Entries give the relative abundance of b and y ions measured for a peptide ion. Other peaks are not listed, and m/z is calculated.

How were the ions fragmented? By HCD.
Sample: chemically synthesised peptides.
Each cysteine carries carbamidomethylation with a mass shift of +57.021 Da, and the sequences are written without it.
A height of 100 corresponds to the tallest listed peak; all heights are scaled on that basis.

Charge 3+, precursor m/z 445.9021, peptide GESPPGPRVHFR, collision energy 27
175.119 6 y1
187.071 19 b2
274.103 3 b3
406.238 1 y6(2+)
434.749 7 y7(2+)
439.230 2 b9(2+)
483.275 54 y8(2+)
531.801 48 y9(2+)
575.317 100 y10(2+)
581.294 2 b11(2+)
778.384 5 b8

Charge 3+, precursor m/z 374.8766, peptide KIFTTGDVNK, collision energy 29
131.081 2 y2(2+)
147.113 65 y1
242.186 14 b2
261.156 75 y2
360.224 48 y3
389.255 16 b3
475.251 28 y4
490.302 11 b4
532.273 100 y5
633.320 13 y6

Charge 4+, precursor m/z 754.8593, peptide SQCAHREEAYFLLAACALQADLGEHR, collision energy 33
156.593 1 y2(2+)
175.119 15 y1
216.098 10 b2
249.625 2 y4(2+)
306.167 6 y5(2+)
312.178 25 y2
363.680 2 y6(2+)
370.666 1 b6(2+)
376.129 3 b3
399.199 4 y7(2+)
435.188 2 b7(2+)
441.220 4 y3
447.166 1 b4
460.531 1 b11(3+)
463.228 5 y8(2+)
498.242 31 y4
499.709 12 b8(2+)
519.770 6 y9(2+)
535.228 24 b9(2+)
535.921 5 b13(3+)
555.289 2 y10(2+)
559.600 8 b14(3+)
584.225 2 b5
611.326 36 y5
616.759 44 b10(2+)
635.304 6 y11(2+)
670.822 6 y12(2+)
690.294 75 b11(2+)
706.341 6 y13(2+)
726.353 34 y6
740.326 1 b6
746.836 100 b12(2+)
762.883 5 y14(2+)
797.390 54 y7
803.378 59 b13(2+)
819.425 2 y15(2+)
838.896 44 b14(2+)
840.398 5 b22(3+)
857.424 1 y22(3+)
874.415 17 b15(2+)
892.959 1 y16(2+)
925.449 43 y8
934.446 1 y24(3+)
954.430 4 b16(2+)
989.949 6 b17(2+)
998.411 2 b8
1038.533 16 y9
1046.491 1 b18(2+)
1069.448 3 b9
1109.570 8 y10
1203.552 1 b21(2+)
1232.511 5 b10
1269.600 5 y11
1340.638 3 y12
1379.580 3 b11
1411.675 3 y13
1492.664 3 b12
1605.748 1 b13
1747.822 1 b15

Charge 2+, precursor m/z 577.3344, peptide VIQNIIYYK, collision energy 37
147.113 44 y1
213.160 32 b2
310.176 77 y2
341.218 45 b3
350.207 1 y5(2+)
407.229 10 y6(2+)
455.261 6 b4
473.239 100 y3
568.345 4 b5
586.324 54 y4
681.429 1 b6
699.408 15 y5
813.451 27 y6
941.509 28 y7
1054.593 5 y8